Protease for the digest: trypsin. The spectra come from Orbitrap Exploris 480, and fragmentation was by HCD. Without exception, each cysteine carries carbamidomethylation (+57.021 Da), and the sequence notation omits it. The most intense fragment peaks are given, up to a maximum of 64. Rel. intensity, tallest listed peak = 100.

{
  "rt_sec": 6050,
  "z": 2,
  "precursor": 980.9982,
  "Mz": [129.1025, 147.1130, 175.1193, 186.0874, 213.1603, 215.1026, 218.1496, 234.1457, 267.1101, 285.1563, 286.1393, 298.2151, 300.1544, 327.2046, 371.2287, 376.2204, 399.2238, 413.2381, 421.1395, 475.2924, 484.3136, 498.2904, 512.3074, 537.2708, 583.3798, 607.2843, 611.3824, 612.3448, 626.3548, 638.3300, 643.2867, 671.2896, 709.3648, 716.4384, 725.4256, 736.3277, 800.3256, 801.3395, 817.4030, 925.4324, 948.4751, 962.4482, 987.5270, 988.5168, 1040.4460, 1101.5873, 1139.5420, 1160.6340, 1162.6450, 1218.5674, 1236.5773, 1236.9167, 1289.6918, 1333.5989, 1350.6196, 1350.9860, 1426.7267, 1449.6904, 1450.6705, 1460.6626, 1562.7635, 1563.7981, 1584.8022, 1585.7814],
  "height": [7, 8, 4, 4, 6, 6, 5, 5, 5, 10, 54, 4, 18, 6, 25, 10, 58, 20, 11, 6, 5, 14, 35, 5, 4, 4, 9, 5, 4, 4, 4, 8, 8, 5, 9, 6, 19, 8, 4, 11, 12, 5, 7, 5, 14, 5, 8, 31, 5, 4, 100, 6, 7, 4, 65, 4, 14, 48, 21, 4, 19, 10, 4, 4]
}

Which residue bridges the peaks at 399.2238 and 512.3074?
The match is leucine or isoleucine (L/I): gap 113.0836, residue mass 113.0841.

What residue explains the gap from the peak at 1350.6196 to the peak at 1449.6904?
The observed gap, 99.0708, agrees with the residue mass of valine (V), 99.0684.

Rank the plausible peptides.
#1 VDAIIVNPVDTDATTAMSK: 0.99

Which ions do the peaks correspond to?
y(1)-H2O (129.10), y(1) (147.11), IV internal (213.16), b(2) (215.10), y(2) (234.15), b(3) (286.14), AII internal (298.22), DAI internal (300.15), IVN internal (327.20), a(4) (371.23), b(4) (399.22), DAII internal (413.24), a(5) (484.31), b(5) (512.31), y(5) (537.27), a(6) (583.38), b(6) (611.38), y(7) (709.36), b(7) (725.43), y(9) (925.43), y(10) (1040.45), y(11) (1139.54), y(12)-H2O (1218.57), y(12) (1236.58), y(13)-NH3 (1333.60), y(13) (1350.62), y(14) (1449.69), y(15) (1562.76)

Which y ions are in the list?
y1, y2, y5, y7, y9, y10, y11, y12, y13, y14 and y15.